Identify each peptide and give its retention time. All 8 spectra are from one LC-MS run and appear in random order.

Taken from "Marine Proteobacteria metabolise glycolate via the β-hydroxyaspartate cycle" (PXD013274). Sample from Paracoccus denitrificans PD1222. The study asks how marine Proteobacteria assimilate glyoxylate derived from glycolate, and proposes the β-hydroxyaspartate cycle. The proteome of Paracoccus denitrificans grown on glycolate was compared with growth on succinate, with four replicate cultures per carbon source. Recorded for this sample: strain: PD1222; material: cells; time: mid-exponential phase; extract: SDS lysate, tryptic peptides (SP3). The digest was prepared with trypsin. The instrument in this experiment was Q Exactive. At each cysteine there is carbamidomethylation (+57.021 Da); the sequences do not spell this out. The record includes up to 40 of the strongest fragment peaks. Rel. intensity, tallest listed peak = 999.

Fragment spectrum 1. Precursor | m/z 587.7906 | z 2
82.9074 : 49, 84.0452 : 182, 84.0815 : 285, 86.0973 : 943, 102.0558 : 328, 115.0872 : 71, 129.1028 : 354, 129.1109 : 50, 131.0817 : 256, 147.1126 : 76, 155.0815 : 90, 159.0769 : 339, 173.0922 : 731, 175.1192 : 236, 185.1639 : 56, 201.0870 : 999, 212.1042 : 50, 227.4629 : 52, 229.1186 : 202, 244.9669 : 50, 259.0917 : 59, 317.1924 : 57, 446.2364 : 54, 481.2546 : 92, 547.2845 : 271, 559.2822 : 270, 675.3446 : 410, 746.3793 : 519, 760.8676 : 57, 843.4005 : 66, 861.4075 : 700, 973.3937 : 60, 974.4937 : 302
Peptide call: AEIDAQTEAAR, probability 0.99
Ions assigned:
84.0452 → imm E-H2O
86.0973 → imm L/I
102.0558 → imm E
173.0922 → a2
175.1192 → y1
201.0870 → b2
229.1186 → internal ID
317.1924 → y3
446.2364 → y4
547.2845 → y5
675.3446 → y6
746.3793 → y7
843.4005 → y8-H2O
861.4075 → y8
974.4937 → y9
Retention time: 17.0 min

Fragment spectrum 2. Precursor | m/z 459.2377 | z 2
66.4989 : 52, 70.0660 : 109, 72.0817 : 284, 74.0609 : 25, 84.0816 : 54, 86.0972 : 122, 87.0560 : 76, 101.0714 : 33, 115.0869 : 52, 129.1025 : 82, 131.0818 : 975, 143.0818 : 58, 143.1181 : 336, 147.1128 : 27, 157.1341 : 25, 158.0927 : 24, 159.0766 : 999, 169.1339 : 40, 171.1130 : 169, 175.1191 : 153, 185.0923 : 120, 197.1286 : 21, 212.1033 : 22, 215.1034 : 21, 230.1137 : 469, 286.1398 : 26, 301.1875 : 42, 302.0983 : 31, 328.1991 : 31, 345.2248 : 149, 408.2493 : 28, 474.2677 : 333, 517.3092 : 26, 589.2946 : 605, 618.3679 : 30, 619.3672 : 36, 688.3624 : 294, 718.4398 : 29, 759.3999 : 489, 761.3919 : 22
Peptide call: SAAVDEGLR, probability 0.99
Ions assigned:
72.0817 → imm V
86.0972 → imm L/I
115.0869 → internal AA-CO
131.0818 → a2
143.0818 → internal AA
143.1181 → internal AV-CO
158.0927 → y1-NH3
159.0766 → b2
171.1130 → internal AV
175.1191 → y1
212.1033 → b3-H2O
215.1034 → internal VD
230.1137 → b3
286.1398 → internal AVD
302.0983 → internal DEG
328.1991 → y3-NH3
345.2248 → y3
474.2677 → y4
589.2946 → y5
688.3624 → y6
759.3999 → y7
Retention time: 19.4 min

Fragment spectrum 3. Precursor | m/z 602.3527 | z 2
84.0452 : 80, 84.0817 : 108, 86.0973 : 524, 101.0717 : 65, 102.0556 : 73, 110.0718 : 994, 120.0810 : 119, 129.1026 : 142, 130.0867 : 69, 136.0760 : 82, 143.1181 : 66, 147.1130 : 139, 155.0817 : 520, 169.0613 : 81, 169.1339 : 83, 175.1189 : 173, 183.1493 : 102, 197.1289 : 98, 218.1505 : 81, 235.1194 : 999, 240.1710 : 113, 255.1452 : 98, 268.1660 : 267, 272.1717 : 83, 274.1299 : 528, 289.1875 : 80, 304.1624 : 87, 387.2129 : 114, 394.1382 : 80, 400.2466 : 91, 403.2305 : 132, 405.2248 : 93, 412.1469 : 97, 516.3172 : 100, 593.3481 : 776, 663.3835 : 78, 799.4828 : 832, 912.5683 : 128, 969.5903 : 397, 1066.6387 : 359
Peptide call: HPGIPVIAFPR, probability 0.99
Ions assigned:
86.0973 → imm L/I
110.0718 → imm H
120.0810 → imm F
155.0817 → internal PG
169.1339 → internal PV-CO
175.1189 → y1
197.1289 → internal PV
235.1194 → b2
255.1452 → y2-NH3
268.1660 → internal PGI
272.1717 → y2
274.1299 → b3-H2O
387.2129 → b4-H2O
400.2466 → y7++
405.2248 → b4
593.3481 → precursor-H2O++
799.4828 → y7
912.5683 → y8
969.5903 → y9
1066.6387 → y10
Retention time: 73.2 min

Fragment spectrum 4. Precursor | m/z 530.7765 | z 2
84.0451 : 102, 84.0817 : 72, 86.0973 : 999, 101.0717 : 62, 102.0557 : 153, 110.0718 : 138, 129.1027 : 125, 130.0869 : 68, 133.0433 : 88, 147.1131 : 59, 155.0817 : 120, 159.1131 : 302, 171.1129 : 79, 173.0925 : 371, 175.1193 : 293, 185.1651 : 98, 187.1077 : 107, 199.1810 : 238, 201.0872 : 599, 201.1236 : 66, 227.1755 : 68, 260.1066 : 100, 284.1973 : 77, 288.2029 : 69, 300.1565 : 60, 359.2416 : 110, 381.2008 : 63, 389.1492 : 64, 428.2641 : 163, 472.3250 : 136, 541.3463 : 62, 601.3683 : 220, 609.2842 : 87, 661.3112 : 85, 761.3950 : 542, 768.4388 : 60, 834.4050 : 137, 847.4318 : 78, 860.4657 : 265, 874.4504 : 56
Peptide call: AEVCELALR, probability 0.99
Ions assigned:
84.0451 → imm E-H2O
86.0973 → imm L/I
102.0557 → imm E
133.0433 → imm C(cam)
173.0925 → a2
175.1193 → y1
201.0872 → b2
260.1066 → internal VC
288.2029 → y2
300.1565 → b3
359.2416 → y3
381.2008 → y6++
389.1492 → internal EVC
472.3250 → y4
601.3683 → y5
761.3950 → y6
860.4657 → y7
Retention time: 46.4 min

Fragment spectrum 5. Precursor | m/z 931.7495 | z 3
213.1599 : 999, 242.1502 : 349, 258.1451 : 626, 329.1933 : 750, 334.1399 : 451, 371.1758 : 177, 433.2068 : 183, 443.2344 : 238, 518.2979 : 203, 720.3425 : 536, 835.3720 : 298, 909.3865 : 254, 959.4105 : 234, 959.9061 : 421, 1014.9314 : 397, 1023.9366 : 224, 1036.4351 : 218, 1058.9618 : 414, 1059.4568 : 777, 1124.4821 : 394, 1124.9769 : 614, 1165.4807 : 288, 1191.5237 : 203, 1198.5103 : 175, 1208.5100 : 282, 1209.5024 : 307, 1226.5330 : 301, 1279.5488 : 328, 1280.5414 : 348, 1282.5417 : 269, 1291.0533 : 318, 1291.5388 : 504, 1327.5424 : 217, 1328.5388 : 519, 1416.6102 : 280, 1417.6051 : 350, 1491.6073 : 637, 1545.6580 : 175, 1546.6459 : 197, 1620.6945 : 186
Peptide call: VIEGFMAQTGDVEHANMENNYNPGR, probability 0.99
Ions assigned:
213.1599 → b2
329.1933 → y3
334.1399 → internal EGF
443.2344 → y4
720.3425 → y6
959.4105 → y17++
959.9061 → y17++ iso1
1014.9314 → y18-NH3++
1058.9618 → y19++
1059.4568 → y19++ iso1
1124.4821 → y20++
1124.9769 → y20++ iso1
1208.5100 → y10
1226.5330 → y22++
1279.5488 → y11
1280.5414 → y11 iso1
1282.5417 → y23-NH3++
1291.0533 → y23++
1416.6102 → y12
1417.6051 → y12 iso1
1545.6580 → y13
Retention time: 64.4 min

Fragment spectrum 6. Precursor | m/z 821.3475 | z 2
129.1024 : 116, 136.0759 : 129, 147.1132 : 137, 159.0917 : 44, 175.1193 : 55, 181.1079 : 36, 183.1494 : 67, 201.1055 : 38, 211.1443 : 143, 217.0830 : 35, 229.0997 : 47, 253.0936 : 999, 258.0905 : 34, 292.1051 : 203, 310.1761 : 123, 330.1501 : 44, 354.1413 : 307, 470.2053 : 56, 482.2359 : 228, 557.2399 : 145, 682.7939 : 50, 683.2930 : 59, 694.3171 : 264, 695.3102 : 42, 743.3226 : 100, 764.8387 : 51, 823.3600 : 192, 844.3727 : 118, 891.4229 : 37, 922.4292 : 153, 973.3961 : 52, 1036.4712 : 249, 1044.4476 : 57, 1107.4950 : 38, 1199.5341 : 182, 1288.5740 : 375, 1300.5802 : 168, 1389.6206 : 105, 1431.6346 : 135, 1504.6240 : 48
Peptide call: HDTPFAETWSCYK, probability 0.90
Ions assigned:
129.1024 → y1-H2O
136.0759 → imm Y
147.1132 → y1
159.0917 → imm W
217.0830 → internal DT
253.0936 → b2
310.1761 → y2
354.1413 → b3
470.2053 → y3
557.2399 → y4
695.3102 → y11++
743.3226 → y5
844.3727 → y6
973.3961 → y7
1044.4476 → y8
1288.5740 → y10
1389.6206 → y11
1504.6240 → y12
Probable second peptide in the scan: LPMTYNVEPDGSYR [z=2] - y1 175.1193, b2 211.1443, y4 482.2359, y6 694.3171, y7 823.3600, y8 922.4292, y9 1036.4712, y10 1199.5341, y11 1300.5802
Retention time: 57.0 min

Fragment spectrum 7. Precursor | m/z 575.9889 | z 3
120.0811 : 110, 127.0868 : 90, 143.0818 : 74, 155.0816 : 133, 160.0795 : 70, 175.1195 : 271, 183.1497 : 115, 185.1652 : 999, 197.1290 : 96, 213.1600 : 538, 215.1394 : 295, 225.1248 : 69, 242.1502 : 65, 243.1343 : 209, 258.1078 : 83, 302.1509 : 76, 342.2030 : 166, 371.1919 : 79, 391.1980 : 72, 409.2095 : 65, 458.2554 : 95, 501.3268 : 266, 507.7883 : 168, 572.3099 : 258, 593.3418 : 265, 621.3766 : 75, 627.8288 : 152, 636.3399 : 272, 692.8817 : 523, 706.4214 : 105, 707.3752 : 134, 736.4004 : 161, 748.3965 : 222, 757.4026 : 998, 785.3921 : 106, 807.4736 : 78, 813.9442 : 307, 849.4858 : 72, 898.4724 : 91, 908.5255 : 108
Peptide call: VLELQEVLGEDGIRR, probability 0.99
Ions assigned:
175.1195 → y1
185.1652 → a2
213.1600 → b2
242.1502 → internal LQ
258.1078 → internal QE
342.2030 → b3
371.1919 → internal ELQ
458.2554 → y8++
501.3268 → y4
507.7883 → y9++
572.3099 → y10++
627.8288 → y11-NH3++
636.3399 → y11++
692.8817 → y12++
748.3965 → y13-H2O++
757.4026 → y13++
785.3921 → y7-NH3
813.9442 → y14++
898.4724 → y8-NH3
Probable second peptide in the scan: ELTTIGTFLR [z=2] - b2 243.1343, y5 593.3418, y6 706.4214, y7 807.4736, y8 908.5255
Retention time: 83.6 min

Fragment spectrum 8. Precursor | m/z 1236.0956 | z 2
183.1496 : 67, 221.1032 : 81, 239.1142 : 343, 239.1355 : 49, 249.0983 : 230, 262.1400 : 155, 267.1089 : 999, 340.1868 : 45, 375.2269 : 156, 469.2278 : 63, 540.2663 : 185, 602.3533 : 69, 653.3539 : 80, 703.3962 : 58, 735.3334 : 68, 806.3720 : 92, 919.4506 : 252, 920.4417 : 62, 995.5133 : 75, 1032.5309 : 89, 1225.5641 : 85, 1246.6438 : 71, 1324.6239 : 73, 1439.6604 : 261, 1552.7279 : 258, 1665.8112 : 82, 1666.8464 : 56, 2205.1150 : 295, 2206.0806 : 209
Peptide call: HEPIEEAIIDVDDEYTGAVIDK, probability 0.99
Ions assigned:
239.1142 → a2
249.0983 → b2-H2O
262.1400 → y2
267.1089 → b2
340.1868 → internal EPI
375.2269 → y3
469.2278 → internal EPIE
540.2663 → internal PIEEA
602.3533 → y6
653.3539 → internal PIEEAI
703.3962 → y7
735.3334 → b6
806.3720 → b7
919.4506 → b8
995.5133 → y9
1032.5309 → b9
1225.5641 → y11
1246.6438 → b11
1324.6239 → y12
1439.6604 → y13
1552.7279 → y14
1665.8112 → y15
2205.1150 → y20
Retention time: 98.6 min